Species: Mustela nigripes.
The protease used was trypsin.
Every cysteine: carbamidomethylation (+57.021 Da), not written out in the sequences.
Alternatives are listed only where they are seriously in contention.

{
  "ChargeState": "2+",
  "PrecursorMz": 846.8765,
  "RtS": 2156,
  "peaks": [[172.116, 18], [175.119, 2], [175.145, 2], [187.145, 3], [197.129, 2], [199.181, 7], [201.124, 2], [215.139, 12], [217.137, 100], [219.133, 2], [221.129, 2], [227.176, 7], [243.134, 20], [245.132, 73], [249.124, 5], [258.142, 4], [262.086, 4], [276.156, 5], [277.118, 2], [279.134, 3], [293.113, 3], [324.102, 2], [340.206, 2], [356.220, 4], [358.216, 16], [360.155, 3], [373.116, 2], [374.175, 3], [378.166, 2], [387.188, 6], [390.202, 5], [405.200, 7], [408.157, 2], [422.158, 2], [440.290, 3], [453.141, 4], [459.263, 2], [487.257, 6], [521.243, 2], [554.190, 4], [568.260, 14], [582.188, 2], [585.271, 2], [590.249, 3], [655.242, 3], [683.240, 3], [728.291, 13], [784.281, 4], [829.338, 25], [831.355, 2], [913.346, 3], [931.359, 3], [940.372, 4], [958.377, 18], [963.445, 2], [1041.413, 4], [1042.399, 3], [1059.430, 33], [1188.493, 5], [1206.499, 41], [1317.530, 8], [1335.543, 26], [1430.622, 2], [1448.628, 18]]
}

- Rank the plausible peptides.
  {"MLLEFTETCYEEK": "very high"}

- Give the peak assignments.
  y2 +EK (276.156) | y3 +E (405.200) | y4 +Y (568.260) | y5 +C (728.291) | y6 +T (829.338) | y7 +E (958.377) | y8 +T (1059.430) | y9 +F (1206.499) | y10 +E (1335.543) | y11 +L (1448.628) | b2 +ML (245.132) | b3 +L (358.216) | b4 +E (487.257) | y2-H2O (258.142) | y3-H2O (387.188) | y7-H2O (940.372) | y8-H2O (1041.413) | y8-NH3 (1042.399) | y9-H2O (1188.493) | y10-H2O (1317.530) | y11-H2O (1430.622) | b3-H2O (340.206) | a2 (217.137) | a4 (459.263) | int LL-CO (199.181) | int LE-CO (215.139) | int FT-CO (221.129) | int LL (227.176) | int LE (243.134) | int FT (249.124) | int TC (262.086) | int EF (277.118) | int YE (293.113) | int CY (324.102) | int LLE (356.220) | int EFT-H2O (360.155) | int EFT (378.166) | int LEF (390.202) | int YEE (422.158) | int CYE (453.141) | int ETCY (554.190) | int CYEE (582.188)

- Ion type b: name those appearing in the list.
  b2, b3 and b4.

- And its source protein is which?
  Glutathione S-transferase (GSTM3, M3XX38, Mustela putorius), residues 24 to 36; the same sequence is also encoded elsewhere (other genes: 1).

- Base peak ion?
  For m/z 217.137, the assignment is a2: the first 2 residues (ML), charge 1+, minus CO.